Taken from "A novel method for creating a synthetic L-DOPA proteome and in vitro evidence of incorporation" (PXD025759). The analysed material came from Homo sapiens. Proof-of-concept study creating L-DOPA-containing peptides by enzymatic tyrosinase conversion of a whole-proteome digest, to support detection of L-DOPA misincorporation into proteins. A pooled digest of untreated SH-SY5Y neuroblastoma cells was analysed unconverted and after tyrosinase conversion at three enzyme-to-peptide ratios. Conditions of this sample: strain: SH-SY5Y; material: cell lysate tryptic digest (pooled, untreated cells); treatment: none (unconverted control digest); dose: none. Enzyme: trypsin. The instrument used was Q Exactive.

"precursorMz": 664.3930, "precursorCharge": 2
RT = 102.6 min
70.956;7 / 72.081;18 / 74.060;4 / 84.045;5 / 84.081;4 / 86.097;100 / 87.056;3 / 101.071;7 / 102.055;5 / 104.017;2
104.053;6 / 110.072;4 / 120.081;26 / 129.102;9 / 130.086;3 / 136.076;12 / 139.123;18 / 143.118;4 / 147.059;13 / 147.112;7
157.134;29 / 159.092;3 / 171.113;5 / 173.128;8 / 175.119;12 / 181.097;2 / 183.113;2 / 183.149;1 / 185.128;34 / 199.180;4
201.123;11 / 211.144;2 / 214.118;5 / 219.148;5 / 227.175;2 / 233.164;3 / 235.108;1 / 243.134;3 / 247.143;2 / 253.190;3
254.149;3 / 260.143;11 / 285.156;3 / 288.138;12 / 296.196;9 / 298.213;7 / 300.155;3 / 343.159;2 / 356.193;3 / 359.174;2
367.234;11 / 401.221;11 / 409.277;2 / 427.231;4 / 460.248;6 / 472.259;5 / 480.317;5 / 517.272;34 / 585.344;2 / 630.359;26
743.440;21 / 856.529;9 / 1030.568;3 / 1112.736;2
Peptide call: AILC[+71.0371]LLLGGVER
Confidence: firm, 99%
Modified residues: propionamide on C4
Calculated monoisotopic mass: 1326.7693 Da
Explained intensity: 63%
Organism: Homo sapiens
Ion assignments: immonium V at 72.08, immonium E-H2O at 84.05, immonium L/I at 86.10, immonium E at 102.06, int LG-CO at 143.12, a2 at 157.13, int LG at 171.11, y1 at 175.12, b2 at 185.13, int IL-CO at 199.18, int GGV at 214.12, int IL at 227.18, int LC[+71.0371]-CO at 260.14, int LC[+71.0371] at 288.14, b3 at 298.21, int GGVE at 343.16, int ILC[+71.0371] at 401.22, y4 at 460.25, b4 at 472.26, y5 at 517.27, b5 at 585.34, y6 at 630.36, y7 at 743.44, y8 at 856.53, y9 at 1030.57